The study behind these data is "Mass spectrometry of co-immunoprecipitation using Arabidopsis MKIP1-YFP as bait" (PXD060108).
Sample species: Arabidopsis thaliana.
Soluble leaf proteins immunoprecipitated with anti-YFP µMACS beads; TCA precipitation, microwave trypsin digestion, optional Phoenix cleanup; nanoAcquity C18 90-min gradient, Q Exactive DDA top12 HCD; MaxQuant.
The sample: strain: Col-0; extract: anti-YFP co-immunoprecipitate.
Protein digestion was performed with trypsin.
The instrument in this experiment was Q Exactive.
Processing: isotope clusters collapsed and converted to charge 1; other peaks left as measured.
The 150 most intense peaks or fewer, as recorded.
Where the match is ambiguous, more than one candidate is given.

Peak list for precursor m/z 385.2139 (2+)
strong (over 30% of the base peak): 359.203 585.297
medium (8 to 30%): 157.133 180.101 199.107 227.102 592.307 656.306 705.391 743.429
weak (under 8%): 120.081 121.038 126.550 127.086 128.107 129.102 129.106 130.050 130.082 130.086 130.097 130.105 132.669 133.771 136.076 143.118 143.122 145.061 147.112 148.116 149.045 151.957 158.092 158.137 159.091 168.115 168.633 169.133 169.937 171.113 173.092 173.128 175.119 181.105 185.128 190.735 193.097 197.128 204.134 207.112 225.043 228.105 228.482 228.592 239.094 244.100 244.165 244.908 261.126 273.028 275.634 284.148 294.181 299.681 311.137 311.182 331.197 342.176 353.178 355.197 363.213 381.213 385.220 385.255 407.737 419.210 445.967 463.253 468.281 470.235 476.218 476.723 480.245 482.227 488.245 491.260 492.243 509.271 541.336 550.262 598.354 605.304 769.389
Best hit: AIPEPSR
Estimated probability: 0.90
Close rivals: none
PTMs: none | Chemical formula: C33H56N10O11 | Monoisotopic mass: 768.4130 Da | Error: +0.3 ppm | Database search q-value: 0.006 | Observed mass: 768.413 Da | Stretches of unproven order: A1-I2, P5-S6
Ions assigned:
157.133 → a2
158.092 → y1-NH3
158.137 → a2+i
175.119 → y1
185.128 → b2
199.107 → internal PE-CO
227.102 → internal PE
228.105 → internal PE+i
284.148 → y5-H2O^2
342.176 → y3-NH3
359.203 → y3
470.235 → y4-H2O
488.245 → y4
585.297 → y5